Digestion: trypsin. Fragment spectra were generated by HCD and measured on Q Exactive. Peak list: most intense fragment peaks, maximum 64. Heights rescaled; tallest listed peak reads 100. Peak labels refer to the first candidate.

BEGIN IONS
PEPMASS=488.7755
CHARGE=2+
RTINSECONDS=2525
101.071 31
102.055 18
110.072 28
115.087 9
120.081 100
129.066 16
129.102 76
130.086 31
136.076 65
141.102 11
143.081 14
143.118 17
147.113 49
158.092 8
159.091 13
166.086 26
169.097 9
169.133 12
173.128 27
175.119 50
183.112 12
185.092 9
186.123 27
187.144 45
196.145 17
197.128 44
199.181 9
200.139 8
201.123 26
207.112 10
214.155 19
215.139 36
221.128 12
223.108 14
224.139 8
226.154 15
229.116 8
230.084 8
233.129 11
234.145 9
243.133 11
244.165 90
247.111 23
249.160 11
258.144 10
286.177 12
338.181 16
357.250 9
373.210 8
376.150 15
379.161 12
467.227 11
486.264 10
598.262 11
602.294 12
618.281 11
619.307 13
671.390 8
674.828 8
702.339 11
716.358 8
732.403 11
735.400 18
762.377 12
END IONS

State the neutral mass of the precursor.
Evaluating 2 × (m/z − 1.00728) gives 975.536 Da.

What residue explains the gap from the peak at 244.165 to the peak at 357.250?
Observed difference: 113.085. Matching residue: leucine or isoleucine (L/I). Residue mass: 113.084.

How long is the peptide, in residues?
8 residues.

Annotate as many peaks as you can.
147.113 = y1 | 244.165 = y2 | 357.250 = y3 | 735.400 = y6 | 129.102 = y1-H2O | 130.086 = y1-NH3 | 226.154 = y2-H2O | 224.139 = b2-H2O | 602.294 = b5-H2O | 716.358 = b6-NH3 | 101.071 = a1 | 214.155 = a2 | 379.161 = internal-SYQ | 136.076 = imm(Y)

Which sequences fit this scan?
* QISYQLPK | 0.98

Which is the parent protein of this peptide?
Limpet, isoform P (Lmpt, M9PFX9), residues 141 to 148.

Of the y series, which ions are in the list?
y1, y2, y3 and y6.

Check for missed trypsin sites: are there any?
No site was missed.

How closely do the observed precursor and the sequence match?
The theoretical m/z is 488.7767, which gives an error of -2.5 ppm.